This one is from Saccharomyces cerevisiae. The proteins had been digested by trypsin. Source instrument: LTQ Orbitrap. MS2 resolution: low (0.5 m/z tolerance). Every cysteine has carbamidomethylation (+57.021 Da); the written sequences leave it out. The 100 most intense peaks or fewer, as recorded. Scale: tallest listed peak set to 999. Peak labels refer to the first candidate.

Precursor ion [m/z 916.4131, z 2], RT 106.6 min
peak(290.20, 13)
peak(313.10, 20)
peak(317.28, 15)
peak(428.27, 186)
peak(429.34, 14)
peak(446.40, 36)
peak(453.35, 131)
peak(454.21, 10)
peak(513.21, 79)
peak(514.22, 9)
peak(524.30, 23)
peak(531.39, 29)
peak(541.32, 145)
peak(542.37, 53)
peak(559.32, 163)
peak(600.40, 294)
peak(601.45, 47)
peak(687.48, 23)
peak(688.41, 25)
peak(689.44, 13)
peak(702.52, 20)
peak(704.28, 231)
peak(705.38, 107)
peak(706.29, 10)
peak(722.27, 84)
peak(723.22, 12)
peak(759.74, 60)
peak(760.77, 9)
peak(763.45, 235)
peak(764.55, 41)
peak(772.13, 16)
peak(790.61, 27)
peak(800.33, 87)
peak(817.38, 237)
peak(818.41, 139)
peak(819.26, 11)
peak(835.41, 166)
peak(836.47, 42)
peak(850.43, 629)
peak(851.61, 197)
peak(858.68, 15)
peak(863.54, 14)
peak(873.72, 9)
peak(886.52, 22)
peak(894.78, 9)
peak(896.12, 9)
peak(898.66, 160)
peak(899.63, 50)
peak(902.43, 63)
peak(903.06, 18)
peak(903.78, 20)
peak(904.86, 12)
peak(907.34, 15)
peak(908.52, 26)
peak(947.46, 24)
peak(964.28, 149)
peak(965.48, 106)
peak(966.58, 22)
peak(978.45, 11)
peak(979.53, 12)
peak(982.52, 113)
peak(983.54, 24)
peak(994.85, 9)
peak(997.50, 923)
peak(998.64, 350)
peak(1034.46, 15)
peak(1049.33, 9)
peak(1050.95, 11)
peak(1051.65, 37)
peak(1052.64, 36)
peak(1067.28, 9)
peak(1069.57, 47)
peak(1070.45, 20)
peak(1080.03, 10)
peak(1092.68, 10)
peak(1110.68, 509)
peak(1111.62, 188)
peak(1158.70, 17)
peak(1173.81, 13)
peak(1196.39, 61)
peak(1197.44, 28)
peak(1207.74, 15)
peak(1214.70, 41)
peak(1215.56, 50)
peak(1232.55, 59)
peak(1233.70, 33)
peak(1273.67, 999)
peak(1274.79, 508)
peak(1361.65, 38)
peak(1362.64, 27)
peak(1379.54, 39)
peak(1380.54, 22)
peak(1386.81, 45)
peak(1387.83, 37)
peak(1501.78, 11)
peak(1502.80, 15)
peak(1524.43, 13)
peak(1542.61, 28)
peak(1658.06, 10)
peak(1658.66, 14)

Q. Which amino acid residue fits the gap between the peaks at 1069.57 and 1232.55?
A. Observed difference: 162.98. Matching residue: tyrosine (Y). Residue mass: 163.06.

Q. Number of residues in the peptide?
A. Residues: 14.

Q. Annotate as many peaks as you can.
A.
m/z 290.20: y2
m/z 428.27: b4-H2O
m/z 453.35: y3
m/z 454.21: y3 M+1
m/z 531.39: a5
m/z 541.32: b5-H2O
m/z 559.32: b5
m/z 600.40: y4
m/z 601.45: y4 M+1
m/z 704.28: b6-H2O
m/z 722.27: b6
m/z 723.22: b6 M+1
m/z 763.45: y5
m/z 764.55: y5 M+1
m/z 817.38: b7-H2O
m/z 835.41: b7
m/z 836.47: b7 M+1
m/z 850.43: y6
m/z 851.61: y6 M+1
m/z 982.52: b8
m/z 983.54: b8 M+1
m/z 997.50: y7
m/z 998.64: y7 M+1
m/z 1051.65: b9-H2O
m/z 1069.57: b9
m/z 1070.45: b9 M+1
m/z 1110.68: y8
m/z 1111.62: y8 M+1
m/z 1214.70: b10-H2O
m/z 1215.56: b10-NH3
m/z 1232.55: b10
m/z 1233.70: b10 M+1
m/z 1273.67: y9
m/z 1274.79: y9 M+1
m/z 1361.65: b11-H2O
m/z 1379.54: b11
m/z 1380.54: b11 M+1
m/z 1386.81: y10
m/z 1387.83: y10 M+1
m/z 1542.61: b12

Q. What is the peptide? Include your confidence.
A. ESNDIYIFSYFYDR
P(correct): 99%

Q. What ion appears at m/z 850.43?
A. m/z 850.43 represents y6, namely the last 6 residues (SYFYDR), charge 1+.

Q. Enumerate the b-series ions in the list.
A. b5, b6, b7, b8, b9, b10, b11 and b12.

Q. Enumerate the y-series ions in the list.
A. y2, y3, y4, y5, y6, y7, y8, y9 and y10.